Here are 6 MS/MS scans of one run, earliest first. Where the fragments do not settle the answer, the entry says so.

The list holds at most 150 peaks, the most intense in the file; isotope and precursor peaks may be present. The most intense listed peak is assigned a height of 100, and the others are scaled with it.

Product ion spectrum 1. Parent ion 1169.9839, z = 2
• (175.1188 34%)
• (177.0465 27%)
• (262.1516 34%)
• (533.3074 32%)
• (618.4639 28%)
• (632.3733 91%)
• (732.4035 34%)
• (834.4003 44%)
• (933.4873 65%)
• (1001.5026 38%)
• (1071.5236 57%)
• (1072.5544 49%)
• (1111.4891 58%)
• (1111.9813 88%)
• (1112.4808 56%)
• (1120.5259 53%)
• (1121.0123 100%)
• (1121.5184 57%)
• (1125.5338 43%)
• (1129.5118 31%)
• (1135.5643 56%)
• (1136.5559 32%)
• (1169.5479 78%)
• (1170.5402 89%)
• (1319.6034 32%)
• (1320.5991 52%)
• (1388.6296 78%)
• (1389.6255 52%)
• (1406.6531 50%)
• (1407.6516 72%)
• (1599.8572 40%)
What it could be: {"SC[Carbamidomethyl]DNASAKSS[Phospho]DSDVSDVSAISR via the M+1 peak": "65%", "SC[Carbamidomethyl]DNASAKS[Phospho]SDSDVSDVSAISR via the M+1 peak": "20%", "other": "15%"}
The fragments leave the site open.
Protein: Regulating synaptic membrane exocytosis protein 1 (Rims1, Q99NE5)
Assignments for the first candidate: 175.1188 (y1); 262.1516 (y2); 533.3074 (y5); 632.3733 (y6); 933.4873 (y9); 1135.5643 (y11); 1319.6034 (y13-H3PO4); 1320.5991 (y13-H3PO4 isotope); 1406.6531 (y14-H3PO4); 1407.6516 (y14-H3PO4 isotope)

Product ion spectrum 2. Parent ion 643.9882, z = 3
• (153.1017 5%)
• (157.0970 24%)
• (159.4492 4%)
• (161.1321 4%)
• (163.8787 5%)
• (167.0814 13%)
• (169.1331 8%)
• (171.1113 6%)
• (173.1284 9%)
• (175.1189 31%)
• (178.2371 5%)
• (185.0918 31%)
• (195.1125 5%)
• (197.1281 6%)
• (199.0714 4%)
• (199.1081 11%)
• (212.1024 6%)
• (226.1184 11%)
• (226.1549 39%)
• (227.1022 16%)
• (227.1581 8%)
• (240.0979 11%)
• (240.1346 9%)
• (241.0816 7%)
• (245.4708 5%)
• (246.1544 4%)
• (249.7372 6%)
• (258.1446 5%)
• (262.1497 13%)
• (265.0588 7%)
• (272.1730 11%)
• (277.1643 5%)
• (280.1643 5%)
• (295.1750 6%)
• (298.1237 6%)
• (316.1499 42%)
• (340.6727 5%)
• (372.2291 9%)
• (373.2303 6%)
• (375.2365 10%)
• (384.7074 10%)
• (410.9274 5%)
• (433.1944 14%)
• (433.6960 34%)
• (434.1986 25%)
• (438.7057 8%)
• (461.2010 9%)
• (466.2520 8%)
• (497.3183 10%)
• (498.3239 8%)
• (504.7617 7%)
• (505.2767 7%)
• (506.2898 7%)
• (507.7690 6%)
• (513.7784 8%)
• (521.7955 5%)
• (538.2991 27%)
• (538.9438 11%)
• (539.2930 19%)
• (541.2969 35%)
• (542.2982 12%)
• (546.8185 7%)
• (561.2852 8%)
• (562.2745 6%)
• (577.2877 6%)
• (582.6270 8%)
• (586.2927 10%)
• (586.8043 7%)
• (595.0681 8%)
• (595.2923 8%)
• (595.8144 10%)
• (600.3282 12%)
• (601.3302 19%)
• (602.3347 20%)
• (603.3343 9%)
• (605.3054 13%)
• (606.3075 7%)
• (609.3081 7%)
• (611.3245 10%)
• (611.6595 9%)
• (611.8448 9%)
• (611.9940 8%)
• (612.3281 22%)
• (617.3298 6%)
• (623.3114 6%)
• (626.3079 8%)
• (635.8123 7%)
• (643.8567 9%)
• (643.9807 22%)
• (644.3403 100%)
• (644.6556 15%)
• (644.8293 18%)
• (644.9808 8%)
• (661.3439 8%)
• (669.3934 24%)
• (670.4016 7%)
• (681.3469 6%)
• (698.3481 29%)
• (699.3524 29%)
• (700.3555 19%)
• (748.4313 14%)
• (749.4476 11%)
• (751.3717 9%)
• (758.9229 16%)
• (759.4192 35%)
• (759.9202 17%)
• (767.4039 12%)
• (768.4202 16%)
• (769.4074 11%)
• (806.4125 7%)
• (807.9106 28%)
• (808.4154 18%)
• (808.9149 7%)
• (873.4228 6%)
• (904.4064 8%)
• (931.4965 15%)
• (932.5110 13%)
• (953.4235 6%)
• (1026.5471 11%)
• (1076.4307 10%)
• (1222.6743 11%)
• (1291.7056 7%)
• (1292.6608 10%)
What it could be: {"SPMPKS[Phospho]PVEEVKPKPEA": "75%", "other": "25%"}
Assignments: 157.0970 (a2); 167.0814 (b2-H2O); 185.0918 (b2); 262.1497 (y5-H2O++); 298.1237 (b3-H2O); 316.1499 (y3); 513.7784 (y9++); 538.9438 (y14+++); 541.2969 (y5); 542.2982 (y5 isotope); 582.6270 (y15+++); 611.3245 (prec-H3PO4+++); 611.6595 (prec-H3PO4+++ isotope); 611.8448 (y11++); 611.9940 (prec-H3PO4+++ 2nd isotope); 643.9807 (prec+++); 669.3934 (y6); 670.4016 (y6 isotope); 758.9229 (b14-H3PO4++); 806.4125 (b8-H3PO4); 807.9106 (b14++); 808.4154 (b14++ isotope); 808.9149 (b14++ 2nd isotope); 873.4228 (y15++); 904.4064 (b8); 1026.5471 (y9); 1222.6743 (y11); 1291.7056 (y12-H3PO4)

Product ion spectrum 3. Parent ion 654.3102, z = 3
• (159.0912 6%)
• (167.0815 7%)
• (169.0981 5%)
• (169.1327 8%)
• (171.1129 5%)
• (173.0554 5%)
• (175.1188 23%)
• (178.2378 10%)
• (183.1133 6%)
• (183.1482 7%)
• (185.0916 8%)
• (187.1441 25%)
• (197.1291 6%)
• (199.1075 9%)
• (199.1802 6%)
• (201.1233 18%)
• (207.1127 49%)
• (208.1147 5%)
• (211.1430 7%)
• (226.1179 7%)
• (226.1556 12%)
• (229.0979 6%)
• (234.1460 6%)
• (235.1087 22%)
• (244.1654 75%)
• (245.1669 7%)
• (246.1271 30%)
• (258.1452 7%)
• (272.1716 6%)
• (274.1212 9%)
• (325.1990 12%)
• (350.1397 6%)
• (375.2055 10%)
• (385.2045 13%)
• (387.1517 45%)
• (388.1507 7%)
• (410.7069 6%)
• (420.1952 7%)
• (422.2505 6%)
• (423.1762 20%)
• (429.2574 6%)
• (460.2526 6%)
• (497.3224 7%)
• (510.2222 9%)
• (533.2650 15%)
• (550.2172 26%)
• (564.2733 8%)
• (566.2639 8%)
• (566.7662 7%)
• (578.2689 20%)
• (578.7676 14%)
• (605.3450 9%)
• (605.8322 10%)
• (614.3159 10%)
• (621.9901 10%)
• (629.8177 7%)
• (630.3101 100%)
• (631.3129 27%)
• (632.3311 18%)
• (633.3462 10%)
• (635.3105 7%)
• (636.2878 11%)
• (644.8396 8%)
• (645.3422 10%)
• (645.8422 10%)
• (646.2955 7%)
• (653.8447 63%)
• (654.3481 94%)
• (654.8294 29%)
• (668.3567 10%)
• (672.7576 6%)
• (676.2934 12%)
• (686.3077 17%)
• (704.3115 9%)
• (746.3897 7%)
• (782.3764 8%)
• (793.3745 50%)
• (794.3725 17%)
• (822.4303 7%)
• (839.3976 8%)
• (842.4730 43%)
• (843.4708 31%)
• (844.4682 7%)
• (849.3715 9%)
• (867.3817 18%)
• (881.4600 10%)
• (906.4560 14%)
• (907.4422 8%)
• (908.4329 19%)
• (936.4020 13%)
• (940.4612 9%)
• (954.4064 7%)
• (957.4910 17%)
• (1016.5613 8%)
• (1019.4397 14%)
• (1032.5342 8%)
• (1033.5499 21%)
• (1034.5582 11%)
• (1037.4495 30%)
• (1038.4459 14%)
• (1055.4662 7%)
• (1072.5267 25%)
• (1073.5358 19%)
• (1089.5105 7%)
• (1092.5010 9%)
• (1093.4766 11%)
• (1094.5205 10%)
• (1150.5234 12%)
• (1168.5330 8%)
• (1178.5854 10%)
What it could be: {"VRS[Phospho]PPSYSTLYPSSDPK": "99%"}
Mass error: +5.5 ppm
Bond coverage: 9 of 16
Protein: Synaptopodin (Synpo, Q8CC35)
Assignments: 226.1556 (y2-H2O); 244.1654 (y2); 245.1669 (y2 isotope); 325.1990 (b3-H3PO4); 385.2045 (b7-H3PO4++); 387.1517 (int. PSSD); 422.2505 (b4-H3PO4); 423.1762 (b3); 533.2650 (y5); 630.3101 (y6); 631.3129 (y6 isotope); 686.3077 (b6-H2O); 704.3115 (b6); 793.3745 (y7); 794.3725 (y7 isotope); 849.3715 (b7-H2O); 867.3817 (b7); 906.4560 (y8); 936.4020 (b8-H2O); 954.4064 (b8); 957.4910 (b9-H3PO4); 1037.4495 (b9-H2O); 1038.4459 (b9-H2O isotope); 1055.4662 (b9); 1150.5234 (b10-H2O); 1168.5330 (b10)

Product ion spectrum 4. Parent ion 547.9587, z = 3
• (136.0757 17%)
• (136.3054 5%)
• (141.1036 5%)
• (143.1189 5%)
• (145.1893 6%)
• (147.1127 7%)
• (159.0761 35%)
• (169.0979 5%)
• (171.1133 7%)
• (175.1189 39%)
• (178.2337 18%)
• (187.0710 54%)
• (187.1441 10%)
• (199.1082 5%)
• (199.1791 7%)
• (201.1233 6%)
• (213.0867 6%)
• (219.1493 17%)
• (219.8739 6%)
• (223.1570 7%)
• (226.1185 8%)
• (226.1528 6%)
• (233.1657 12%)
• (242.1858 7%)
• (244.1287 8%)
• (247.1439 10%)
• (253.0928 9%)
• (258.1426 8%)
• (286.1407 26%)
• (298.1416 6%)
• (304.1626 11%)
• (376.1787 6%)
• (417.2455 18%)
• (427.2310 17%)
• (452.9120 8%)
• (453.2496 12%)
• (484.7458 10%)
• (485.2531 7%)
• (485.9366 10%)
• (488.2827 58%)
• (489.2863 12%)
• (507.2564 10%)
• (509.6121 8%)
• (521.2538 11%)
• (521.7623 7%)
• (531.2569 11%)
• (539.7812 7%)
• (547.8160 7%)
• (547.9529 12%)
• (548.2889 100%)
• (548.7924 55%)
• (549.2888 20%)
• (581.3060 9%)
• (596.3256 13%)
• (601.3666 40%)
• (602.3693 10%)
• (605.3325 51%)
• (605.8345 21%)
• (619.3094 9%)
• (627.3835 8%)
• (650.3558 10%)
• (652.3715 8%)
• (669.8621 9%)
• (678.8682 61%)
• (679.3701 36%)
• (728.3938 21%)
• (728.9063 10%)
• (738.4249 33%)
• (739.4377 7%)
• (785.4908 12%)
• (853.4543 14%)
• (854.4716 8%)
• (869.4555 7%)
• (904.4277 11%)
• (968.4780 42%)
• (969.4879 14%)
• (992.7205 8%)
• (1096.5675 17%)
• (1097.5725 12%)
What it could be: {"DAVFLKDN[Deamidated]HLAIER": "99%"}
Mass error: +1.2 ppm
Bond coverage: 13 of 13
Protein: Band 4.1-like protein 1 (Epb41l1, Q9Z2H5)
Assignments: 143.1189 (int. AV-CO); 159.0761 (a2); 171.1133 (int. AV); 175.1189 (y1); 187.0710 (b2); 219.1493 (int. VF-CO); 242.1858 (int. LK); 244.1287 (int. KD); 247.1439 (int. VF); 253.0928 (int. N[Deamidated]H); 258.1426 (a3); 286.1407 (b3); 304.1626 (y2); 417.2455 (y3); 427.2310 (y7++); 452.9120 (y11+++); 453.2496 (y11+++ isotope); 484.7458 (y8++); 485.9366 (y12+++); 488.2827 (y4); 489.2863 (y4 isotope); 509.6121 (y13+++); 521.2538 (b9++); 539.7812 (y9-H2O++); 596.3256 (y10-H2O++); 601.3666 (y5); 602.3693 (y5 isotope); 605.3325 (y10++); 605.8345 (y10++ isotope); 669.8621 (b12++); 678.8682 (y11++); 679.3701 (y11++ isotope); 728.3938 (y12++); 738.4249 (y6); 853.4543 (y7); 968.4780 (y8); 969.4879 (y8 isotope); 1096.5675 (y9); 1097.5725 (y9 isotope)

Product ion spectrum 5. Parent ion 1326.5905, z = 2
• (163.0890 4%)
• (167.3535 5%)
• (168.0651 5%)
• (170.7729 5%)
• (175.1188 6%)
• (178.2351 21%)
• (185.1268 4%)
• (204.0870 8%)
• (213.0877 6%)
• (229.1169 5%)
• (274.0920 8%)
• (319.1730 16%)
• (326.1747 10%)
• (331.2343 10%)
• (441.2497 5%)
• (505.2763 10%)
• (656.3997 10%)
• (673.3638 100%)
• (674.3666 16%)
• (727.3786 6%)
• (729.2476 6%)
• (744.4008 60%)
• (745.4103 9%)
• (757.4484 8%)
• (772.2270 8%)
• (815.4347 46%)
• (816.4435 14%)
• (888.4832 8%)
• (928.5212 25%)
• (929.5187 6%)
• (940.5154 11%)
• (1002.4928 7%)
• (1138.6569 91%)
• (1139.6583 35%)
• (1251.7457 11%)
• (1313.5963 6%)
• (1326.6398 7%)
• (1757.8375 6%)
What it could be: {"AIQAGC[Carbamidomethyl]S[Phospho]QDDDC[Carbamidomethyl]LPLLAAPASVSGR": "90%"}
Mass error: -2.1 ppm
Bond coverage: 11 of 24
Protein: Disks large-associated protein 3 (Dlgap3, Q6PFD5)
Assignments: 175.1188 (y1); 185.1268 (b2); 319.1730 (y3); 441.2497 (b5); 505.2763 (y5); 673.3638 (y7); 674.3666 (y7 isotope); 727.3786 (y8-NH3); 744.4008 (y8); 745.4103 (y8 isotope); 815.4347 (y9); 816.4435 (y9 isotope); 928.5212 (y10); 929.5187 (y10 isotope); 1138.6569 (y12); 1139.6583 (y12 isotope); 1251.7457 (y13)

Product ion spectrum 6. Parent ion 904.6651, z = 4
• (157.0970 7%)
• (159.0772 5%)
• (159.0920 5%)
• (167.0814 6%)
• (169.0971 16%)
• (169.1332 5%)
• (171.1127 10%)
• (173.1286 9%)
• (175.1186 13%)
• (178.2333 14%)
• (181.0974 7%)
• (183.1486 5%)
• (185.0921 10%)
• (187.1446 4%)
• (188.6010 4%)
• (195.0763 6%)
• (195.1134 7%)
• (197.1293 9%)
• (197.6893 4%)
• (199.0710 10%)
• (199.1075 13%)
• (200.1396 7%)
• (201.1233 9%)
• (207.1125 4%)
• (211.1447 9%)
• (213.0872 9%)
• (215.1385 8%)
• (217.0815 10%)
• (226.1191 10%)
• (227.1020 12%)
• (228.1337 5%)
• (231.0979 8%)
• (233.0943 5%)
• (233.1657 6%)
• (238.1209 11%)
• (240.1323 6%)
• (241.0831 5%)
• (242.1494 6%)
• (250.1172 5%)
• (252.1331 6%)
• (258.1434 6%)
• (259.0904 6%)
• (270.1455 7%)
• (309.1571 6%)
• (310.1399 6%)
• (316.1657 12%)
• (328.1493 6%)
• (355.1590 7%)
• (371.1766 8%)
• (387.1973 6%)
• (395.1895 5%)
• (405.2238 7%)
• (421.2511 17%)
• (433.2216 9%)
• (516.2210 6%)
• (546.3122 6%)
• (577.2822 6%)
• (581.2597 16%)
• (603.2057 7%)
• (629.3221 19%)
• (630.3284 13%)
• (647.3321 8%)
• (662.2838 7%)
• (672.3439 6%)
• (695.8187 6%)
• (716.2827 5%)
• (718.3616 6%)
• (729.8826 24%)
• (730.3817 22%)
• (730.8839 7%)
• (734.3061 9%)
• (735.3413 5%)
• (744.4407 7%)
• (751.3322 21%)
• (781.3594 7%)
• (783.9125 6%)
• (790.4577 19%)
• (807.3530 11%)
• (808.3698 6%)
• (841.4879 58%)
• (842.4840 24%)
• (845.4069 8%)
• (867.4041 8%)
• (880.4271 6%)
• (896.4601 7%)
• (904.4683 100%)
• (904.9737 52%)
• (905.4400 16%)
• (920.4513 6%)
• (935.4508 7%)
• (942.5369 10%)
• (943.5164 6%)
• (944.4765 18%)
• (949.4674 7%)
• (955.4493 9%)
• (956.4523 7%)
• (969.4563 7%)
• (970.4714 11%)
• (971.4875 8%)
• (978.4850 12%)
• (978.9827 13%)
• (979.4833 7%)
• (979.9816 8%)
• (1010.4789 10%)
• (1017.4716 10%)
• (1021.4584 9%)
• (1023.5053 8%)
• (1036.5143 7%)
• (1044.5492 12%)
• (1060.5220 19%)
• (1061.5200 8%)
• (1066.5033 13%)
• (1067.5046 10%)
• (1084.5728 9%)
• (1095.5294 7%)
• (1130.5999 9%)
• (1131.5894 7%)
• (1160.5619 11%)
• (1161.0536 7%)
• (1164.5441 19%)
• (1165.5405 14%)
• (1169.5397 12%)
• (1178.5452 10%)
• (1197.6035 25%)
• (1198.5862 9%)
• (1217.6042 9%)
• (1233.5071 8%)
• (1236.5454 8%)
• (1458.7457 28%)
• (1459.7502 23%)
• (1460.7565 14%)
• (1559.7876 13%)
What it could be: {"SGSEYNLPAFMSLYS[Phospho]PTETPSGSSTTPSSGRPLK via the M+2 peak": "65%", "SGSEYNLPAFMSLYSPT[Phospho]ETPSGSSTTPSSGRPLK via the M+2 peak": "10%", "SGSEYNLPAFMSLY[Phospho]SPTETPSGSSTTPSSGRPLK via the M+2 peak": "5%", "other": "20%"}
The fragments leave the site open.
Assignments for the first candidate: 310.1399 (int. PTE-H2O); 316.1657 (int. PAF); 328.1493 (int. PTE); 421.2511 (y8++); 629.3221 (y13-NH3++); 672.3439 (y14-H2O++); 729.8826 (y15++); 730.3817 (y15++ isotope); 730.8839 (y15++ 2nd isotope); 734.3061 (b7-NH3); 744.4407 (y7); 751.3322 (b7); 841.4879 (y8); 842.4840 (y8 isotope); 935.4508 (y19-NH3++); 942.5369 (y9); 978.4850 (y20-H3PO4++); 978.9827 (y20-H3PO4++ isotope); 979.4833 (y20-H3PO4++ 2nd isotope); 979.9816 (y20-H3PO4++ 3rd isotope); 1066.5033 (b10); 1067.5046 (b10 isotope); 1130.5999 (y11); 1458.7457 (y15); 1459.7502 (y15 isotope); 1460.7565 (y15 2nd isotope); 1559.7876 (y16)

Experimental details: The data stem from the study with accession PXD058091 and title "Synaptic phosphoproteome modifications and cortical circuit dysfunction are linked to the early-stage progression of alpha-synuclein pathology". The sample analysed here came from Mus musculus. Cortex homogenized in ammonium bicarbonate with inhibitors, acetone precipitated, reduced/alkylated (iodoethanol), barocycler trypsin digestion, C18 desalting, PolyMAC phosphopeptide enrichment; nanoLC C18 160-min gradient, Orbitrap Fusion Lumos DDA HCD. Sample conditions: strain: C57; material: sensorimotor cortex homogenate; treatment: monomeric alpha-synuclein (control); time: 3 months post-injection; extract: phosphopeptide enrichment (PolyMAC). Peptides were generated by digestion with trypsin. Mass spectrometer Orbitrap Fusion Lumos, fragmentation HCD.